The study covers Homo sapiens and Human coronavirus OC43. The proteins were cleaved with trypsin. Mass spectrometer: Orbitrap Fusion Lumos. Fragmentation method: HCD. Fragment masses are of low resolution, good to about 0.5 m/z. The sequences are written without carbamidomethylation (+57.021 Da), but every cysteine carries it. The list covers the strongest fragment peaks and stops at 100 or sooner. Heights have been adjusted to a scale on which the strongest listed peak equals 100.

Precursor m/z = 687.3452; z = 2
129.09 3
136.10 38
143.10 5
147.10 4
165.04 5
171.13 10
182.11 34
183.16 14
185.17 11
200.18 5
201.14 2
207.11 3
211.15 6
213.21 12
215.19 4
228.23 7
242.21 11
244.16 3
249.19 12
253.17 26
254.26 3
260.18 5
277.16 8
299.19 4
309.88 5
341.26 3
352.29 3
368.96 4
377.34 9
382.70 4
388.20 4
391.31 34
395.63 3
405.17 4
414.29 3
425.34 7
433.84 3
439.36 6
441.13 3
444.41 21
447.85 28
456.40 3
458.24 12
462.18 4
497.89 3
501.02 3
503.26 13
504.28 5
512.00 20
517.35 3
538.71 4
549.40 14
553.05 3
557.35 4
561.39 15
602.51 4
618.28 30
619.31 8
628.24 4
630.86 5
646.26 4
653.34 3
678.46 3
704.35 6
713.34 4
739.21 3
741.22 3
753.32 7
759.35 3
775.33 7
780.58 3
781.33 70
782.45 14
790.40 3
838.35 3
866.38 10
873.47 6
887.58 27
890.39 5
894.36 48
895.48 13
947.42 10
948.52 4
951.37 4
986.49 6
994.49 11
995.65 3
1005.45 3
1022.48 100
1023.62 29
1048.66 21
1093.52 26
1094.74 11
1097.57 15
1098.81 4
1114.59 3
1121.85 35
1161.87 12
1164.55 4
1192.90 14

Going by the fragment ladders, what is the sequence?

The neutral mass is 1372.676 Da for the 2+ precursor at m/z 687.3452.

Here is the y series, read from the C-terminus and starting from water plus a proton (19.018):
y1 182.11: +163.09 = Y
y2 253.17: +71.06 = A
y3 352.29: +99.12 = V
Beyond the last y ion, up to the whole peptide (MH+): 1021.39 = an unassigned stretch

b series from the N-terminal end, starting value H+ (1.007):
b2 244.16: +243.15 = possibly D + K/Q, or E + N, or G + W, or R + S
b3 341.26: +97.10 = P
b4 504.28: +163.02 = Y
b5 618.28: +114.00 = N
b6 781.33: +163.05 = Y
b7 894.36: +113.03 = L/I
b8 1022.48: +128.12 = K/Q
From the last b ion to the whole peptide (MH+, less water): 333.19 = possibly F + W, or M(+15.99) + W

Combined: [243.15]PYNYL(K/Q)VAY. These steps give only the mass of each gap. L stands for leucine or isoleucine, which have the same mass.

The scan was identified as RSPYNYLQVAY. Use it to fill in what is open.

Gap 243.15 -> RS (243.133)
The whole peptide comes to 1372.678 Da, against 1372.676 measured.

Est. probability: 99%
Fragment annotation: a1 129.09, immonium Y 136.10, y1 182.11, b2 244.16, y2 253.17, b3 341.26, y3 352.29, b6²⁺ 391.31, b7²⁺ 447.85, b4 504.28, b8²⁺ 512.00, b9²⁺ 561.39, b5 618.28, b5 M+1 619.31, b6 781.33, b6 M+1 782.45, b7 894.36, b7 M+1 895.48, a8 994.49, b8-NH3 1005.45, b8 1022.48, b8 M+1 1023.62